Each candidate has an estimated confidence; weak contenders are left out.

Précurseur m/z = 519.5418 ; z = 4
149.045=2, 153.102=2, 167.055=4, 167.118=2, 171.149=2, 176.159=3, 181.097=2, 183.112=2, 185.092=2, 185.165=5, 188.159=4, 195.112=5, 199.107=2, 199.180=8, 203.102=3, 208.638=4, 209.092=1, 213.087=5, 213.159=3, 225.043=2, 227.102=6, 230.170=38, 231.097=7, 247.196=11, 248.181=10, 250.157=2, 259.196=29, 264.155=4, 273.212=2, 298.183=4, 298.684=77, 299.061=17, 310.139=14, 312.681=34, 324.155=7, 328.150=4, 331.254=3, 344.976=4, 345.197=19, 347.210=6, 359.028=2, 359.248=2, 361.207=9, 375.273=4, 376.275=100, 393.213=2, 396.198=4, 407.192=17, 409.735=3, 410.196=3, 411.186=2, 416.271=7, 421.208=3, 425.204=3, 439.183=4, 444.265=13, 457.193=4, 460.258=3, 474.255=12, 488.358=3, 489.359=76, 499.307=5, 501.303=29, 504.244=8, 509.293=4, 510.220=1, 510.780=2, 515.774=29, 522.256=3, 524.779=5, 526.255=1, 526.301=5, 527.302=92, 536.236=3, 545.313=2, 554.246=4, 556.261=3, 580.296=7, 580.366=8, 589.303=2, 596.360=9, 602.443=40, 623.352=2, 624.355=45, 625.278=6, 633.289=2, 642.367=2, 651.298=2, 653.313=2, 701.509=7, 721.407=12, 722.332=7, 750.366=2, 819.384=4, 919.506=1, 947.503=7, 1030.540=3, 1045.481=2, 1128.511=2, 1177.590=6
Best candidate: [+229.1629]-DVT[+79.9663]PPPETEVVLIK[+229.1629], confident
Modifications: a TMT 6/10/11-plex tag on the N-terminus, phosphorylation on T3 and a TMT 6/10/11-plex tag on K14 | Chemical formula: C86[13C]8H158N17[15N]2O30P | Theoretical neutral mass: 2074.1369 Da | Error: +0.6 ppm | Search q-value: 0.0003 | Protein: Microtubule-associated protein 4 (MAP4, P27816) | Residues: 519-532 | Residues the ladder does not order: T8-V10
Annotation: 376.28 = y1+; 527.30 = b3-H3PO4+; 489.36 = y2+; 624.36 = b4-H3PO4+; 602.44 = y3+; 230.17 = cleaved tag; 345.20 = b1+; 310.14 = internal PET-H2O; 444.27 = b2+; 721.41 = b5-H3PO4+; 580.37 = y8++; 231.10 = internal ET; 416.27 = a2+; 722.33 = b4+; 701.51 = y4+; 947.50 = b7-H3PO4+; 324.16 = internal PPE; 227.10 = internal PE; 1177.59 = b9-H3PO4+; 625.28 = b3+; 213.09 = internal ET-H2O; 185.17 = internal VL-CO; 195.11 = internal PP; 328.15 = internal PET; 457.19 = internal PETE; 554.25 = internal PPETE; 819.38 = b5+; 425.20 = internal PPET; 421.21 = internal PPPE; 213.16 = internal VL; 203.10 = internal ET-CO; 556.26 = internal PETEV; 522.26 = internal PPPET; 653.31 = internal PPETEV; 1045.48 = b7+; 651.30 = internal PPPETE; 199.11 = internal PE-CO; 359.25 = y1-NH3+; 1128.51 = b8-H2O+; 167.12 = internal PP-CO; 209.09 = internal PE-H2O

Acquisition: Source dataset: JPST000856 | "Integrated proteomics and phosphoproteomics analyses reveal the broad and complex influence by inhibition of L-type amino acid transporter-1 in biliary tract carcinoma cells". This one is from Homo sapiens. The sample: strain: KKU-100; material: biliary tract cancer cells; extract: IMAC phosphopeptide enrichment. The protein sample was treated with trypsin for digestion. MS instrument: Q Exactive.